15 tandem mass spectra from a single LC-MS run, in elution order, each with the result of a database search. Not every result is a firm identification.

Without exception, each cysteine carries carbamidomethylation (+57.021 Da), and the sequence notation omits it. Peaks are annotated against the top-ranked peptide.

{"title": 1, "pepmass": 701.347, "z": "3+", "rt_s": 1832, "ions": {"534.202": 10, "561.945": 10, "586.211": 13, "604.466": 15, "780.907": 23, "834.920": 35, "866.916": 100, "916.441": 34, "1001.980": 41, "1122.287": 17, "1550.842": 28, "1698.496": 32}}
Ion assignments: 866.916 y16²⁺ | 916.441 y17²⁺ +V | 1001.980 y19²⁺ +GN
Best candidate: VGNVGDAM[Oxidation]DIDKEVGRPGEK
Reliability: toss-up, 60%
Lower-ranked matches: none of these [toss-up, 40%]
Measured neutral mass: 2101.019 Da

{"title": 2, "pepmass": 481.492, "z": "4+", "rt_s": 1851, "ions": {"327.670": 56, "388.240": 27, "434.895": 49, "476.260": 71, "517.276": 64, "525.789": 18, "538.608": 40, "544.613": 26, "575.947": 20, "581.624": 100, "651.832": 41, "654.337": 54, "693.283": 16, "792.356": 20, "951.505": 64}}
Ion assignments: 388.240 y3 +VNR | 517.276 y4 +E | 654.337 y5 +H | 327.670 y5²⁺ | 951.505 y8 +PSL | 476.260 y8²⁺ | 525.789 y9²⁺ +V | 651.832 y11²⁺ +HD | 434.895 y11³⁺ | 544.613 y14³⁺ +ETV
Best candidate: YQETVHDVPSLHEVNR
Reliability: very likely, 90%
Monoisotopic mass: 1921.9282 Da | Measured neutral mass: 1921.939 Da

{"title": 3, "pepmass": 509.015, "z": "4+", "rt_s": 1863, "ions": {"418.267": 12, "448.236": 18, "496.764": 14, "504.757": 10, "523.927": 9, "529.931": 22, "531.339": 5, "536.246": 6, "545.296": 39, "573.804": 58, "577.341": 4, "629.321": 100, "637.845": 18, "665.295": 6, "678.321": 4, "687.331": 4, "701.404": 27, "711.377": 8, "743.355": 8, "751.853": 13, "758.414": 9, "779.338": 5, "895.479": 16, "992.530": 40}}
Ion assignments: 418.267 y4 | 577.341 y10²⁺ | 536.246 b4 | 665.295 b5 +E | 779.338 b6 +N | 687.331 b11²⁺ | 751.853 b12²⁺ +E | 678.321 b11-H2O²⁺ | 504.757 precursor-NH3⁴⁺
Best candidate: RYESENTHLKDELLSAK
Reliability: very likely, 90%
Monoisotopic mass: 2032.0225 Da | Measured neutral mass: 2032.031 Da

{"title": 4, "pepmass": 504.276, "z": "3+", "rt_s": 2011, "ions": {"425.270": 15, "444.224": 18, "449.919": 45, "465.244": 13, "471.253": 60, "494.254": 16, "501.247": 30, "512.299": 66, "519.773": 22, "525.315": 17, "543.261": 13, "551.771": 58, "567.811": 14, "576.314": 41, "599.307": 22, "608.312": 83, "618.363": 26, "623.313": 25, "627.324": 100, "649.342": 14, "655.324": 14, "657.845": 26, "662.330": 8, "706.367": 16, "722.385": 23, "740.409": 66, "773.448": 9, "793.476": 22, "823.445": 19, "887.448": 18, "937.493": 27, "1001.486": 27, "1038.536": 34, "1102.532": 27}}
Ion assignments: 425.270 y3 +HLR | 512.299 y4 +S | 627.324 y5 +D | 740.409 y6 +L | 887.448 y7 +M[Oxidation] | 444.224 y7²⁺ | 1001.486 y8 +N | 501.247 y8²⁺ | 1102.532 y9 +T | 551.771 y9²⁺ | 608.312 y10²⁺ +L | 657.845 y11²⁺ +V | 706.367 y12²⁺ +P | 471.253 y12³⁺ | 722.385 y6-H2O | 823.445 y7-CH4SO | 937.493 y8-CH4SO | 1038.536 y9-CH4SO | 519.773 y9-CH4SO²⁺ | 543.261 y9-NH3²⁺ | 576.314 y10-CH4SO²⁺ | 599.307 y10-H2O²⁺ | 649.342 y11-NH3²⁺
Best candidate: VPVLTNM[Oxidation]LDSHLR
Reliability: near certain, 99%
Monoisotopic mass: 1509.7973 Da | Measured neutral mass: 1509.806 Da

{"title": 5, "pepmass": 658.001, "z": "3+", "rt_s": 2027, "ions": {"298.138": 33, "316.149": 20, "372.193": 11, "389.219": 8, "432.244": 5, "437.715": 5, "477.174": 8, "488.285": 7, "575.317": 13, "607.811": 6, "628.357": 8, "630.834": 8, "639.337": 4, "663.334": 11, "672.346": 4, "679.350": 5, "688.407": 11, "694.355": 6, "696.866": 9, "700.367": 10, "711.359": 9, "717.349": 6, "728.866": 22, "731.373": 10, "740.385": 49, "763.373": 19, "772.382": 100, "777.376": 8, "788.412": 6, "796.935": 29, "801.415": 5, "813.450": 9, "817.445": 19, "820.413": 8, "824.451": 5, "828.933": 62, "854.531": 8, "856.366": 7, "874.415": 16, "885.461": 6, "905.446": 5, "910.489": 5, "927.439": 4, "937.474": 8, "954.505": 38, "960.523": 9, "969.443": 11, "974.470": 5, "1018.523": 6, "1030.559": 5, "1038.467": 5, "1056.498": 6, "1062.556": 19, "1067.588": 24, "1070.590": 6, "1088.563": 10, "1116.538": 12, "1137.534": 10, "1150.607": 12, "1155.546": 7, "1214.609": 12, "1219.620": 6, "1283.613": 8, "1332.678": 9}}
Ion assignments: 389.219 y3 +QNK | 488.285 y4 +V | 575.317 y5 +S | 688.407 y6 +L | 817.445 y7 +E | 954.505 y8 +H | 1067.588 y9 +I | 1214.609 y10 +M[Oxidation] | 607.811 y10²⁺ | 728.866 y12²⁺ +NQ | 772.382 y13²⁺ +S | 828.933 y14²⁺ +I | 885.461 y15²⁺ +I | 316.149 b3 +DSI | 1155.546 b10 | 372.193 y3-NH3 | 937.474 y8-NH3 | 663.334 y11-NH3²⁺ | 696.866 y12-CH4SO²⁺ | 740.385 y13-CH4SO²⁺ | 763.373 y13-H2O²⁺ | 820.413 y14-NH3²⁺ | 298.138 b3-H2O | 1137.534 b10-H2O | 477.174 internal SNQM[Oxidation]
Best candidate: DSIISNQM[Oxidation]IHELSVQNK
Reliability: near certain, 99%
Monoisotopic mass: 1970.9731 Da | From protein: Protein TIC 214 (TIC214, P56785) | Measured neutral mass: 1970.981 Da

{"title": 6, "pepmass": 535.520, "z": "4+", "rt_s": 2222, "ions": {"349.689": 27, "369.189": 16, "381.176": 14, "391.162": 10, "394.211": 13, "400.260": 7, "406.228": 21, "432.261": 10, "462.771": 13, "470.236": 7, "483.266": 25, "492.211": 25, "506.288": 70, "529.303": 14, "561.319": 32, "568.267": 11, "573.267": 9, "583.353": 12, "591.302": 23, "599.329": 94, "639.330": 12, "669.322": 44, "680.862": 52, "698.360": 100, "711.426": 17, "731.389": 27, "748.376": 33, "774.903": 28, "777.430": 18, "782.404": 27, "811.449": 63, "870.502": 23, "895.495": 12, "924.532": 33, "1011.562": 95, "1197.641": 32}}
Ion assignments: 432.261 y3 +EKR | 698.360 y5 +HE | 349.689 y5²⁺ | 811.449 y6 +I | 406.228 y6²⁺ | 924.532 y7 +L | 462.771 y7²⁺ | 1011.562 y8 +S | 506.288 y8²⁺ | 1197.641 y9 +W | 599.329 y9²⁺ | 680.862 y10²⁺ +Y | 731.389 y11²⁺ +T | 774.903 y12²⁺ +S | 492.211 b4 | 573.267 b5-H2O | 391.162 internal FDQ
Best candidate: TFDQVSTYWSLIHEEKR
Reliability: near certain, 99%
Monoisotopic mass: 2138.0433 Da | From protein: Protein TIC 214 (TIC214, P56785) | Measured neutral mass: 2138.051 Da

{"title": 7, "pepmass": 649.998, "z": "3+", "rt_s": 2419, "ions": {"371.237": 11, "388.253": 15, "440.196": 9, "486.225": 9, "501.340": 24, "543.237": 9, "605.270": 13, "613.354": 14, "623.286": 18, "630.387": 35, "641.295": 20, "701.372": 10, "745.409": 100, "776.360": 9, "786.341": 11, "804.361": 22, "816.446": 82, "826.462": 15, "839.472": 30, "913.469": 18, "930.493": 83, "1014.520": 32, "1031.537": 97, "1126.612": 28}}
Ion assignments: 388.253 y3 +QIK | 501.340 y4 +L | 630.387 y5 +E | 745.409 y6 +D | 816.446 y7 +A | 930.493 y8 +N | 1031.537 y9 +T | 641.295 b6 | 804.361 b7 +Y | 613.354 y5-NH3 | 913.469 y8-NH3 | 1014.520 y9-NH3 | 1126.612 y10-H2O | 623.286 b6-H2O | 786.341 b7-H2O | 776.360 a7
Best candidate: FGVSSYYLTNADELQIK
Reliability: near certain, 99%
Monoisotopic mass: 1946.9626 Da | Measured neutral mass: 1946.972 Da

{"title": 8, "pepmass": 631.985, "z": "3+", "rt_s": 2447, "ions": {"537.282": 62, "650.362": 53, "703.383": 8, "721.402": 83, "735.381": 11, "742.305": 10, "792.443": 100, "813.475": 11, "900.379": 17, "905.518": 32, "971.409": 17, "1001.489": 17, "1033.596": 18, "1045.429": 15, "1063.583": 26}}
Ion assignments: 537.282 y4 | 650.362 y5 +I | 721.402 y6 +A | 792.443 y7 +A | 905.518 y8 +L | 1063.583 y10 +SA | 703.383 y6-H2O | 742.305 b7-H2O | 900.379 b9-H2O | 971.409 b10-H2O
Best candidate: EETQANSASALAAIFQSR
Reliability: very likely, 90%
Monoisotopic mass: 1892.9228 Da | Measured neutral mass: 1892.933 Da

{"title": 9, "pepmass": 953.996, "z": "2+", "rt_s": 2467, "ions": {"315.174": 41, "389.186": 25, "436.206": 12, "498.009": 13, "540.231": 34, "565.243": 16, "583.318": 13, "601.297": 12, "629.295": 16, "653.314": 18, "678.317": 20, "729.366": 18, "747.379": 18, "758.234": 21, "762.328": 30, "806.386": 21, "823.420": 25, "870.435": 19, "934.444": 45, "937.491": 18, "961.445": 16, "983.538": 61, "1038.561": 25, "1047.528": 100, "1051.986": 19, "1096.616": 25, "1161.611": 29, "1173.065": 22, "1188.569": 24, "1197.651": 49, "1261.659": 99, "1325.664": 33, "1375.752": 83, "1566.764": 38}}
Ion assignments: 565.243 y4 | 806.386 y6 +QL | 934.444 y7 +Q | 1047.528 y8 +L | 1261.659 y10 +TI | 747.379 b7 | 1096.616 y9-CH4SO | 629.295 b6-NH3 | 729.366 b7-H2O
Best candidate: TNVAM[Oxidation]LTILQQLEM[Oxidation]NR
Reliability: very likely, 90%
Monoisotopic mass: 1905.9652 Da | Measured neutral mass: 1905.977 Da

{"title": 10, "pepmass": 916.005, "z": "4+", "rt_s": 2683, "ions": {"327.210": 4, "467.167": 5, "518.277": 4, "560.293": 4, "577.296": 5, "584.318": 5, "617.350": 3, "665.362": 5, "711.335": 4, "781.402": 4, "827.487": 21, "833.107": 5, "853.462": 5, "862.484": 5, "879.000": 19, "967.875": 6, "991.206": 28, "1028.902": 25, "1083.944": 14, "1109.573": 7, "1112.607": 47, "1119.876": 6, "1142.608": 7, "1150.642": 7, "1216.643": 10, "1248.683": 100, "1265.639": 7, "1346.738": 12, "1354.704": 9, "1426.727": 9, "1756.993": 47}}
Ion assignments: 518.277 y4 | 617.350 y5 +V | 827.487 y7 +PL | 1346.738 y11 | 1756.993 y15 | 879.000 y15²⁺ | 1248.683 y22²⁺ | 991.206 y26³⁺ | 1028.902 y27³⁺ +L | 577.296 b6 | 665.362 y11-NH3²⁺
Best candidate: GGVLSYLAEFKPLGDTQKPVTLDFEKPLVELEK
Reliability: very likely, 90%
Monoisotopic mass: 3659.9702 Da | Measured neutral mass: 3659.991 Da

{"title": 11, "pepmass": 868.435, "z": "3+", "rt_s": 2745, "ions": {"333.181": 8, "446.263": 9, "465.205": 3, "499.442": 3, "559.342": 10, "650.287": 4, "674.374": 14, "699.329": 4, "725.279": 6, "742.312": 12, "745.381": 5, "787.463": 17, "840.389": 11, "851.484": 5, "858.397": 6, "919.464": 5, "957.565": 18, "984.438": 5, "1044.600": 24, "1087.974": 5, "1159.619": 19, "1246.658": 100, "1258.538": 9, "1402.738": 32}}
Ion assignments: 333.181 y3 +EGK | 446.263 y4 +L | 559.342 y5 +L | 674.374 y6 +D | 787.463 y7 +L | 957.565 y9 +GL | 1044.600 y10 +S | 1159.619 y11 +D | 1246.658 y12 +S | 1402.738 y14 +GV | 858.397 b9 | 742.312 b8-NH3 | 840.389 b9-H2O | 984.438 b11-H2O
Best candidate: NASNSDGLVGSAQGVSDSGLLDLLEGK
Reliability: very likely, 90%
Monoisotopic mass: 2602.2722 Da | Measured neutral mass: 2602.283 Da

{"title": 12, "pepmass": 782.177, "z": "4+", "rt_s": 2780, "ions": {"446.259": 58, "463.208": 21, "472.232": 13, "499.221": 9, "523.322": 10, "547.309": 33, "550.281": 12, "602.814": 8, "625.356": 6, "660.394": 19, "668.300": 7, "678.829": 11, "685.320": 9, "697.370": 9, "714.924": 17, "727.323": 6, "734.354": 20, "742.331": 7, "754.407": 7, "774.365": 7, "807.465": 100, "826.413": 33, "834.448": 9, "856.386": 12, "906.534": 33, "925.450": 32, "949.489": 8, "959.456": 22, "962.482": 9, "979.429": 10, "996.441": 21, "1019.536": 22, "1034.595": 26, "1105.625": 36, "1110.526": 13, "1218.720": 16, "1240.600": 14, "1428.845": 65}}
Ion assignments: 446.259 y4 | 547.309 y5 +T | 660.394 y6 +L | 807.465 y7 +F | 906.534 y8 +V | 1034.595 y9 +Q | 1105.625 y10 +A | 1218.720 y11 +I | 1428.845 y13 +PI | 714.924 y13²⁺ | 523.322 internal PIIAQ
Best candidate: LVPTDNSGLGNSALQTEPIIAQVFLTPTTK
Reliability: very likely, 90%
Monoisotopic mass: 3124.6656 Da | Measured neutral mass: 3124.679 Da

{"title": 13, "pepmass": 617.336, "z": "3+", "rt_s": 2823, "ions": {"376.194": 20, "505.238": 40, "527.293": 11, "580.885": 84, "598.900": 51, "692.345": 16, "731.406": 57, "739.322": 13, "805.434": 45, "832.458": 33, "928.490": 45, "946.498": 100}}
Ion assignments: 376.194 y3 +NSR | 505.238 y4 +E | 731.406 y6 +LL | 832.458 y7 +T | 946.498 y8 +N | 692.345 b6 | 805.434 b7 +L | 928.490 y8-H2O
Best candidate: VM[Oxidation]QLFGLVNTLLENSR
Reliability: very likely, 90%
Monoisotopic mass: 1848.9768 Da | Measured neutral mass: 1848.986 Da

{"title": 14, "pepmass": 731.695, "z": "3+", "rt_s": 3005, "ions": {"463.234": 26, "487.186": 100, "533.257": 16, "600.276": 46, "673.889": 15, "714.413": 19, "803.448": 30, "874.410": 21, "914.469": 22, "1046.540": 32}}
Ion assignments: 463.234 y4 | 803.448 y8 | 1046.540 y10 +DQ | 487.186 b4 | 600.276 b5 +L | 914.469 y9-NH3
Best candidate: [Gln->pyro-Glu]-QM[Oxidation]LDLESLAFDQGGLLMANK
Reliability: very likely, 90%
Monoisotopic mass: 2192.0493 Da | Measured neutral mass: 2192.063 Da

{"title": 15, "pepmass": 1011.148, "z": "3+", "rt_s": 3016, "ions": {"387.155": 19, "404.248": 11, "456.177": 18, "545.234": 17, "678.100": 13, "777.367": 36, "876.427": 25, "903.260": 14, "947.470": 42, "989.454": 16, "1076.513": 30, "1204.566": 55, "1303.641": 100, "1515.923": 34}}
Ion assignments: 404.248 y4 | 777.367 y7 +DEE | 876.427 y8 +V | 947.470 y9 +A | 1076.513 y10 +E | 1204.566 y11 +Q | 1303.641 y12 +V | 387.155 b4 | 456.177 b5-H2O
Best candidate: DEAASAWNDVNQTLNVVQEAVDEESVAK
Reliability: very likely, 90%
Monoisotopic mass: 3030.4054 Da | Measured neutral mass: 3030.422 Da

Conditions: In terms of species, the sample is from Arabidopsis thaliana. Conditions of this sample: strain: Col-0; time: 2.5 weeks growth; medium: soil, 16 hour photoperiod. The digesting enzyme was trypsin. Instrument for these spectra: Q Exactive.